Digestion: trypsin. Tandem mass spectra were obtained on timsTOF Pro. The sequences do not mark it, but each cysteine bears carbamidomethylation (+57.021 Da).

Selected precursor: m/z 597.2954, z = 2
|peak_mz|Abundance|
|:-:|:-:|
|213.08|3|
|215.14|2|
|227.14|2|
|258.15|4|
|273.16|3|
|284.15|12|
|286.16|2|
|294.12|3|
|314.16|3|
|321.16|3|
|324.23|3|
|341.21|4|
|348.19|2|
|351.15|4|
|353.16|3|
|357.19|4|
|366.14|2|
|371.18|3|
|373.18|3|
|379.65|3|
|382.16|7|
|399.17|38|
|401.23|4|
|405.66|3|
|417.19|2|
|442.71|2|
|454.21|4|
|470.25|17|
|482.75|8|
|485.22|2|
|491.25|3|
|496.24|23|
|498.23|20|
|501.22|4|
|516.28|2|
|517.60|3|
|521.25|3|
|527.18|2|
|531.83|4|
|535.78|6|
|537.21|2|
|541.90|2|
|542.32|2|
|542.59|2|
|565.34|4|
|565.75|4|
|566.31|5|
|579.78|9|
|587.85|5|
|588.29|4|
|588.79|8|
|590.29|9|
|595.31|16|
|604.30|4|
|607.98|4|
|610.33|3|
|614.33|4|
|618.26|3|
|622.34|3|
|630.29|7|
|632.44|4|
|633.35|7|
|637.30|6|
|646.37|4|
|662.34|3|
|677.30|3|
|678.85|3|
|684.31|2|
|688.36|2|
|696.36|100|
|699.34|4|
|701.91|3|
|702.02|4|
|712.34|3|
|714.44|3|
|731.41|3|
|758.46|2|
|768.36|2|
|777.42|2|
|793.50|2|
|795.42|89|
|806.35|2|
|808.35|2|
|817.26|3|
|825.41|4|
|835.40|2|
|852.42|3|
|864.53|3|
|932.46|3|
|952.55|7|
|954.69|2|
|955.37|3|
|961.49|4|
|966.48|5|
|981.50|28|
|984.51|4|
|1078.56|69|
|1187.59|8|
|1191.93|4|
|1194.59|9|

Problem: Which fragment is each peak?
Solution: 496.24 = y4, 595.31 = y5 +V, 696.36 = y6 +T, 795.42 = y7 +V, 981.50 = y8 +W, 491.25 = y8(2+), 1078.56 = y9 +P, 213.08 = b2 +DP, 399.17 = b3 +W, 498.23 = b4 +V, 932.46 = b8, 777.42 = y7-18, 482.75 = y8-17(2+), 588.29 = precursor-18(2+), 588.79 = precursor-17(2+)

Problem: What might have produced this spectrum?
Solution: DPWVTVFSDK 99%

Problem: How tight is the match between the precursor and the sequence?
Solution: Taking 597.2955 as the calculated m/z, the error equals -0.2 ppm.

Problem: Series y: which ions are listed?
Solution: y4, y5, y6, y7, y8 and y9.

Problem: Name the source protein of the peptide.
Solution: Protease-4 (SAMN05444388_101194, A0A1M5G010), residues 63 to 72; it is shared, with other genes numbering 1.

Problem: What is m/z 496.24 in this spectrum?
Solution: m/z 496.24, ion y4, the last 4 residues (FSDK), charge 1+.